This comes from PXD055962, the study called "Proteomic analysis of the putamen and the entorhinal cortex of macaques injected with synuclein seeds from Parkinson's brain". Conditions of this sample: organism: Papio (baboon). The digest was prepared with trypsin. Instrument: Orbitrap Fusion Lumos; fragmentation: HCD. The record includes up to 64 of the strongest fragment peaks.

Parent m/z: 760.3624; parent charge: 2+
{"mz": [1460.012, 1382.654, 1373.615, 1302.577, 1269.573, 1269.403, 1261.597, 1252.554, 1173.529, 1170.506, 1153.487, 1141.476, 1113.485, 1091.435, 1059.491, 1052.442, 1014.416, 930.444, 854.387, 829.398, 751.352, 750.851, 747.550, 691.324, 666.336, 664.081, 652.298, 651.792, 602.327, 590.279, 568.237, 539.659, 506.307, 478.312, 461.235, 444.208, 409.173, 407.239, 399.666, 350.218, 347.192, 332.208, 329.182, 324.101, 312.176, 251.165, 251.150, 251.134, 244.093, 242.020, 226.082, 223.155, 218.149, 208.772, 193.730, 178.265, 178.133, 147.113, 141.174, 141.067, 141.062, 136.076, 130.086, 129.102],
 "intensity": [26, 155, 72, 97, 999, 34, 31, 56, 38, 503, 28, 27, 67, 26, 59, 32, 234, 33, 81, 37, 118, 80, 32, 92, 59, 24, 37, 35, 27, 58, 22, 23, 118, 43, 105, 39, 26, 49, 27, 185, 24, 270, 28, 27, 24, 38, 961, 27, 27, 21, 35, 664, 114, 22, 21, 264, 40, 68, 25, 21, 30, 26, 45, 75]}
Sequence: HLVGVC[+57.0215]YTENEAK (confidence 0.99)
Formula: C65H102N18O22S | Monoisotopic mass: 1518.7137 Da | Precursor error: -2.3 ppm | Cleavages seen: 12 of 12 | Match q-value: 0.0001 | From protein: Cytochrome c1, heme protein, mitochondrial (CYC1, A0A8I5NVF4) | Residues: 134-146 | Measured neutral mass: 1518.710 Da
Annotation: 1269.573 = y11, 251.150 = b2, 223.155 = a2, 1170.506 = y10, 332.208 = b3-H2O, 1014.416 = y8, 350.218 = b3, 1382.654 = y12, 751.352 = precursor-H2O(2+), 506.307 = b5, 218.149 = y2, 461.235 = y4, 1302.577 = b11, 691.324 = y6, 854.387 = y7, 129.102 = y1-H2O, 1373.615 = b12, 147.113 = y1, 1113.485 = y9, 666.336 = b6, 1059.491 = b9, 590.279 = y5, 1252.554 = y11-NH3, 407.239 = b4, 130.086 = y1-NH3, 478.312 = a5, 444.208 = y4-NH3, 1173.529 = b10, 829.398 = b7, 652.298 = b11(2+) iso1, 226.082 = internal EN-H2O, 651.792 = b11(2+), 930.444 = b8, 329.182 = y3-H2O, 1153.487 = y10-NH3, 244.093 = internal EN, 324.101 = internal C[+57.0215]Y, 136.076 = immonium Y, 347.192 = y3